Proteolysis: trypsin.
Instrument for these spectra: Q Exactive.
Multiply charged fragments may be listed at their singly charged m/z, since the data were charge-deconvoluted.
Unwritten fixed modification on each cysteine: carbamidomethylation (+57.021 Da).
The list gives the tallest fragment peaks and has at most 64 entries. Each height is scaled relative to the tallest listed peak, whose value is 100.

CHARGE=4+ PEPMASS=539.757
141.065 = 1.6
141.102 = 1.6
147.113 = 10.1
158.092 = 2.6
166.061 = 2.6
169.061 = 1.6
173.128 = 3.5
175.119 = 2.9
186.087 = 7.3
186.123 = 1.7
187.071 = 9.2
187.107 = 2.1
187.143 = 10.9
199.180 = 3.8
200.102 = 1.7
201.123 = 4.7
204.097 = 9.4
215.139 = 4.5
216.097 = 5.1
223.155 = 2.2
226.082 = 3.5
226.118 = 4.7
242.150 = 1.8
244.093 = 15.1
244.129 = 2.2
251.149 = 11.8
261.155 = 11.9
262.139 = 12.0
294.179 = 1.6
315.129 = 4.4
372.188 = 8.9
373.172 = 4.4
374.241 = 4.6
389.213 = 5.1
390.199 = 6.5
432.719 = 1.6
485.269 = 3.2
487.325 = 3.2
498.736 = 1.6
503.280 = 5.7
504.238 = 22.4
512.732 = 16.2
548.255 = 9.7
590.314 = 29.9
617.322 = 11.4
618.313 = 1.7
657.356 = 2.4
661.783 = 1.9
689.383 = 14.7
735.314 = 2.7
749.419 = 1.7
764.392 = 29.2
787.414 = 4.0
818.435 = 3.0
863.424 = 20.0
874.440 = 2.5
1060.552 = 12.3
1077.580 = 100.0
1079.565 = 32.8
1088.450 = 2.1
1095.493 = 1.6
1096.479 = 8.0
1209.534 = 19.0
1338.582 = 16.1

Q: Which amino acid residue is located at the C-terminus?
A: Residue: lysine (K).

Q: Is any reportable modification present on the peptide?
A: Modifications to report: none.

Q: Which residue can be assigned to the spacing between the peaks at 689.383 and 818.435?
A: gap=129.052; residue=glutamate (E); residue mass=129.043

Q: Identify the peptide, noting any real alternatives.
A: LHMDRNEGAANEEVSLQDK
Estimated confidence: 99%

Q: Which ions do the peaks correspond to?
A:
| m/z | ion |
|---|---|
| 147.113 | y1 |
| 262.139 | y2 |
| 390.199 | y3 |
| 503.280 | y4 |
| 590.314 | y5 |
| 689.383 | y6 |
| 818.435 | y7 |
| 251.149 | b2 |
| 512.732 | b9(2+) |
| 1095.493 | b10 |
| 548.255 | b10(2+) |
| 1209.534 | b11 |
| 1338.582 | b12 |
| 244.129 | y2-18 |
| 372.188 | y3-18 |
| 373.172 | y3-17 |
| 485.269 | y4-18 |
| 223.155 | a2 |
| 200.102 | int(GAA) |
| 315.129 | int(ANE) |

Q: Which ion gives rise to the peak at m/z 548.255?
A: At m/z 548.255: b10(2+), corresponding to the first 10 residues (LHMDRNEGAA), charge 2+.

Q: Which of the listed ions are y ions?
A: y1, y2, y3, y4, y5, y6 and y7.